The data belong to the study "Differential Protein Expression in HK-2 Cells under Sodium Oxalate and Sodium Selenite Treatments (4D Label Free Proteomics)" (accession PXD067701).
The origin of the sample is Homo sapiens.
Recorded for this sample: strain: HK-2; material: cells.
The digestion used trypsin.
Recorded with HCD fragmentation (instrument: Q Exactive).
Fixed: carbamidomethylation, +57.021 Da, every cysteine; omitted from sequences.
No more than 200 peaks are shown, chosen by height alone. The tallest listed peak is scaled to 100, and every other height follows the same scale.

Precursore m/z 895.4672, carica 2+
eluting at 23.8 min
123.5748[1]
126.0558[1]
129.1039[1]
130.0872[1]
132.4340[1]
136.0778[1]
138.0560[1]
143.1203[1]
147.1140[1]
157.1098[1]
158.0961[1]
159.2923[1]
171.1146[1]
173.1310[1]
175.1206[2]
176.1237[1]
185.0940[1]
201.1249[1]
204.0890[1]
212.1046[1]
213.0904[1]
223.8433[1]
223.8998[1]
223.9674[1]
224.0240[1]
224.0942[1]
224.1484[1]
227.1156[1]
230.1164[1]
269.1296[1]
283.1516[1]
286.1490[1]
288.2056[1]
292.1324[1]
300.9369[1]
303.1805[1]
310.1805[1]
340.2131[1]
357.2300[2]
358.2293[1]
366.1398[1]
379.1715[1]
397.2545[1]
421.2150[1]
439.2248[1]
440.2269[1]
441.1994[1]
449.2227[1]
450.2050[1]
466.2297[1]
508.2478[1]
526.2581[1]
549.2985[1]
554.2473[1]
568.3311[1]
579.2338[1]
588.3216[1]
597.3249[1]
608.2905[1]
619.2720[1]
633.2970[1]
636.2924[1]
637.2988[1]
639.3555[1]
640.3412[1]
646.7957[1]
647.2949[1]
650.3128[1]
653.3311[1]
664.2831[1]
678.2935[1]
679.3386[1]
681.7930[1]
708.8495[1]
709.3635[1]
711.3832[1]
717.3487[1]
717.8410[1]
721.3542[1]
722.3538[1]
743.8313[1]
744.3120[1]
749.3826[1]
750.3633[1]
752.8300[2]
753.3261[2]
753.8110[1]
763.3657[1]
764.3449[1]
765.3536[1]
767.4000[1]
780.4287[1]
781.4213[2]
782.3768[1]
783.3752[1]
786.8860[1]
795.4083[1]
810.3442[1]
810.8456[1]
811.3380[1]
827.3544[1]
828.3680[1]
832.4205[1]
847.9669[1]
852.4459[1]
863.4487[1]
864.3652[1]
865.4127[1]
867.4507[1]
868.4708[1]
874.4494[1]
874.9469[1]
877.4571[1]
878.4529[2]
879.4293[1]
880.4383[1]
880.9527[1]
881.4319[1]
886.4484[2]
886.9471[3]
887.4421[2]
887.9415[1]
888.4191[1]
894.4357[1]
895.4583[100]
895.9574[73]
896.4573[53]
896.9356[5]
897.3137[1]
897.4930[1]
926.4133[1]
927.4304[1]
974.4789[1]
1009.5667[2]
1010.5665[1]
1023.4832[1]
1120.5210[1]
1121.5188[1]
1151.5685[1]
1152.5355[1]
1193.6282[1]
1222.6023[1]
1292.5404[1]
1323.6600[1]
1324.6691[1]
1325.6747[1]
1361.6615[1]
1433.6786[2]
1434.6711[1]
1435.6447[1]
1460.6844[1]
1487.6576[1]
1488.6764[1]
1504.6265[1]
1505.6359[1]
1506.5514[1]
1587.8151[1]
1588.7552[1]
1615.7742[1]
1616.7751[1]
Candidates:
1. LSRPNAQELPSMYQR (prob. 0.99)
PTMs: none
Calculated mass: 1788.8941 Da
Precursor error: +14.4 ppm
Cleavages seen: 10 of 14
Protein: Prohibitin-2 (PHB2, Q99623)
Observed mass: 1788.920 Da
Assigned peaks: 175.1206 -> y1; 303.1805 -> y2; 1023.4832 -> y8; 1151.5685 -> y9; 1222.6023 -> y10; 1433.6786 -> y12; 717.3487 -> y12^2; 795.4083 -> y13^2; 201.1249 -> b2; 357.2300 -> b3; 568.3311 -> b5; 639.3555 -> b6; 1009.5667 -> b9; 1193.6282 -> b11; 597.3249 -> b11^2; 1324.6691 -> b12; 1615.7742 -> b14; 157.1098 -> y1-H2O; 158.0961 -> y1-NH3; 286.1490 -> y2-NH3; 449.2227 -> y3-NH3; 763.3657 -> y6-H2O; 764.3449 -> y6-NH3; 439.2248 -> y7-NH3^2; 708.8495 -> y12-NH3^2; 786.8860 -> y13-NH3^2; 878.4529 -> b8-H2O; 879.4293 -> b8-NH3; 588.3216 -> b11-H2O^2; 173.1310 -> a2; 1587.8151 -> a14; 886.4484 -> p-H2O^2; 886.9471 -> p-NH3^2; 895.4583 -> p^2; 653.3311 -> internal PNAQEL; 136.0778 -> immonium Y; 176.1237 -> y1 iso1; 765.3536 -> y6-NH3 iso1; 880.4383 -> b8-NH3 iso1; 887.4421 -> p-NH3^2 iso1; 887.9415 -> p-NH3^2 iso2; 895.9574 -> p^2 iso1; 896.4573 -> p^2 iso2; 1010.5665 -> b9 iso1; 1325.6747 -> b12 iso1; 1434.6711 -> y12 iso1; 1616.7751 -> b14 iso1